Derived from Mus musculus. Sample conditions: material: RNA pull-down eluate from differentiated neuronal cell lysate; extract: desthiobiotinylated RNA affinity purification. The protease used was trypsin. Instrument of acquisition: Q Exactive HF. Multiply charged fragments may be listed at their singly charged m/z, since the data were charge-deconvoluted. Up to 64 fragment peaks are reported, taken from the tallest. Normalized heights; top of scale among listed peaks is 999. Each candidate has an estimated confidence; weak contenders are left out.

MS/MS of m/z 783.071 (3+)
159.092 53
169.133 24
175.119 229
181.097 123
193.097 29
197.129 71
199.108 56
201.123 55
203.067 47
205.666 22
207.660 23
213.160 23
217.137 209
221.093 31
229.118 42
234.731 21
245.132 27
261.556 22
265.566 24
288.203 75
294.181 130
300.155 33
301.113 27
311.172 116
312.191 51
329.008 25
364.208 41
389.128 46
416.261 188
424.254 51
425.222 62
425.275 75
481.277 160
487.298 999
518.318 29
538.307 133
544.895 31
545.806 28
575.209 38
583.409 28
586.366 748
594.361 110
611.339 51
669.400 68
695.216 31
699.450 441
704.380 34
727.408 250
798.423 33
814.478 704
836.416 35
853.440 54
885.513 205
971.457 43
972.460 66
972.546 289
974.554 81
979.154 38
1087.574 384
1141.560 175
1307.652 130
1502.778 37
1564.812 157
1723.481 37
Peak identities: 175.119 y1 +R, 288.203 y2 +L, 416.261 y3 +Q, 487.298 y4 +A, 586.366 y5 +V, 699.450 y6 +L, 814.478 y7 +D, 885.513 y8 +A, 972.546 y9 +S, 1087.574 y10 +D, 1307.652 y12 +GY, 245.132 b2 +ML, 669.400 b6, 425.222 b4-H2O, 538.307 b5-H2O, 217.137 a2, 181.097 int(PT-H2O), 193.097 int(GY-CO), 199.108 int(PT), 201.123 int(DL-CO), 203.067 int(DS), 213.160 int(LV), 221.093 int(GY), 229.118 int(DL), 294.181 int(LPT-H2O), 300.155 int(IAD), 301.113 int(ADN), 312.191 int(LPT), 389.128 int(DSAD), 425.275 int(LPTI), 611.339 int(PTIIAD)
Rank 1: MLPTIIADNAGYDSADLVAQLR
Confidence: 99%
Also possible: none
Calculated monoisotopic mass: 2346.1889 Da | Cleavages seen: 13 of 21 | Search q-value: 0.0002 | From protein: T-complex protein 1 subunit beta (Cct2, P80314) | Location: 445-466 | Organism: Mus musculus | Observed mass: 2346.191 Da